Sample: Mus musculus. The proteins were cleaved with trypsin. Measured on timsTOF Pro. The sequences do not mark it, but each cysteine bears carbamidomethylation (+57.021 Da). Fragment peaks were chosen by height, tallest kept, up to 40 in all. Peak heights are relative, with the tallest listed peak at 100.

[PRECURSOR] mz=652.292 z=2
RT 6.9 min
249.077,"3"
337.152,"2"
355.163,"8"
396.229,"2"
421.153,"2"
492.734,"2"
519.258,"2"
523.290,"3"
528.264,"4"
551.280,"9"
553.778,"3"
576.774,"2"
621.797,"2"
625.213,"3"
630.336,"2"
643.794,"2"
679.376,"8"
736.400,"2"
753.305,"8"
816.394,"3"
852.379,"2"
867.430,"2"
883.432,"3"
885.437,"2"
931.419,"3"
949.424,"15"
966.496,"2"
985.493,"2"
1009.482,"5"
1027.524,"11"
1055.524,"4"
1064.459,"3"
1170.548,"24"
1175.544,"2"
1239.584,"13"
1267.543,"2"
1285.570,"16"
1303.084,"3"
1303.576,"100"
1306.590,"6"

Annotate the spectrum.
y4 421.153; y6 +GM[Oxidation] 625.213; y7 +K 753.305; y8 +V 852.379; y9 +P 949.424; y10 +D 1064.459; b3 +[Gln->pyro-Glu]-QKD 355.163; b5 +PV 551.280; b6 +K 679.376; b7 +G 736.400; b8 +M[Oxidation] 883.432; b10 +TA 1055.524; b10(2+) 528.264; b11 +D 1170.548; y9-64 885.437; y9-18 931.419; y11-17 1175.544; b3-18 337.152; b10-18(2+) 519.258; b11-18(2+) 576.774; a5 523.290; a10 1027.524; parent-17(2+) 643.794; parent 1303.576

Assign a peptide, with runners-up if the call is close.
{"[Gln->pyro-Glu]-QKDPVKGM[Oxidation]TADD": 0.99}

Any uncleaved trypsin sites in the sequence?
Cleavage was missed after K2 and K6, for a total of 2.